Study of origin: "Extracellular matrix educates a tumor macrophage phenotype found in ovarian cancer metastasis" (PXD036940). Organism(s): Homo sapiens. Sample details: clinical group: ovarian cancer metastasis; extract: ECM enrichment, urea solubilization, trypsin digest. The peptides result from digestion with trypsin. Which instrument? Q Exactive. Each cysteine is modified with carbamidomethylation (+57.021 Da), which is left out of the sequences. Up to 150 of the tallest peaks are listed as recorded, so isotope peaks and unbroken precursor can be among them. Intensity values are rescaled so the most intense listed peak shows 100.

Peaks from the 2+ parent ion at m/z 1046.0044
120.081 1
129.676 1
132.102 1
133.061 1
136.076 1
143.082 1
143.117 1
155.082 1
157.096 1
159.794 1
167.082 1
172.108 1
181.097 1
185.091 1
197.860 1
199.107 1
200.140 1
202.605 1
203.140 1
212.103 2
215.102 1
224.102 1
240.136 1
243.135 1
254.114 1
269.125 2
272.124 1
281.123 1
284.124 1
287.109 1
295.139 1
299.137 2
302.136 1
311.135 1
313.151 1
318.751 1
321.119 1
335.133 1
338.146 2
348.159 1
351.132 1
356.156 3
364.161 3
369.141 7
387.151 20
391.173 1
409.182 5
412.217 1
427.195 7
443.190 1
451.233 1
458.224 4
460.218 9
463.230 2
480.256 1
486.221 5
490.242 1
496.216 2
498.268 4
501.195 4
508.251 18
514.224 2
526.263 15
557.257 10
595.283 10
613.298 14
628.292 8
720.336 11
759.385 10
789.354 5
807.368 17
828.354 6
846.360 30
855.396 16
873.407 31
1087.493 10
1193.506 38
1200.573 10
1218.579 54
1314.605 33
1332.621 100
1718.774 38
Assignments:
1332.62	b14
1218.58	b13
1718.77	b18
1314.61	b14-H2O
873.41	b10
387.15	internal PSSD
508.25	b7-H2O
855.40	b10-H2O
526.26	b7
613.30	b8
720.34	internal PYPTFN
1200.57	b13-H2O
557.26	internal PSSDVA
595.28	b8-H2O
759.39	y8
460.22	internal PTFN
427.20	b6
486.22	internal PSSDV
409.18	b6-H2O
498.27	a7
356.16	b5
338.15	b5-H2O
269.13	b4
299.14	internal NPS
212.10	b3
143.08	internal AA
412.22	internal PGSAV
203.14	y2
185.09	internal SP
254.11	internal PSS-H2O
302.14	internal SDV
272.12	internal PSS
281.12	internal NPS-H2O
313.15	internal PGSA
136.08	imm. Y
132.10	y1
284.12	internal SDV-H2O
199.11	internal PT
215.10	internal DV
155.08	internal GP
167.08	internal SP-H2O
181.10	internal PT-H2O
120.08	imm. F
157.10	internal SP-CO
Best hit: GGPGSAVSPYPTFNPSSDVAAL (90%)
PTMs: none
Chemical formula: C93H139N23O32
Monoisotopic mass: 2089.9956 Da
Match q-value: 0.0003
Protein match: Annexin A1 (ANXA1, P04083)
Position in protein: 30-51
Protein's organism: Homo sapiens
Order not shown by the fragments: G1-P3, P9-Y10, P11-F13, P15-D18, V19-A20